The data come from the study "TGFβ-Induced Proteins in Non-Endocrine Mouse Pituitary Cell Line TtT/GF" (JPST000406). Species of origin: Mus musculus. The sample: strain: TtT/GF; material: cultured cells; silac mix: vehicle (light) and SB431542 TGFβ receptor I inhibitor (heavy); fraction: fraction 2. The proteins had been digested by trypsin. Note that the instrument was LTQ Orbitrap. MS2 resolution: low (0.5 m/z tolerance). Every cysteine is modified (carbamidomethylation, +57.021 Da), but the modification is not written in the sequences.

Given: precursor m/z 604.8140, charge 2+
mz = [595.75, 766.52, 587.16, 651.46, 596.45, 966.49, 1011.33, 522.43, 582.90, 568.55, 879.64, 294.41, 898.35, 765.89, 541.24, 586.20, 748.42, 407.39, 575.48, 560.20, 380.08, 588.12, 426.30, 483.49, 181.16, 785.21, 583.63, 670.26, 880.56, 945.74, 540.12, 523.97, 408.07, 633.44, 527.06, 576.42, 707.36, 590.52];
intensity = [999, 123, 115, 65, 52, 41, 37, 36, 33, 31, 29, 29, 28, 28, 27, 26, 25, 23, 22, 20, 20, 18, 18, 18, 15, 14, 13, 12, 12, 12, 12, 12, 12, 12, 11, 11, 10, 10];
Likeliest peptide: QNSLDEDLIR(+6.02) - 99%
Chemical formula: C43[13C]6H83N15O20
Theoretical neutral mass: 1207.6140 Da
Mass error: -0.5 ppm
Backbone bonds with an ion: 7 of 9
Source protein: Ubiquitin-like modifier-activating enzyme 1 (Uba1, Q02053)
Location: 375-384
Protein's organism: Mus musculus
Residues whose order the peaks leave open: Q1-N2, I9-R10
Identified fragments:
- y2, 294.41
- y3, 407.39
- b4-NH3, 426.30
- y4, 522.43
- b5-NH3, 541.24
- precursor-H2O++, 595.75
- y5, 651.46
- y6-H2O, 748.42
- y6, 766.52
- y7, 879.64
- y7 13C, 880.56
- b8-NH3, 898.35
- y8, 966.49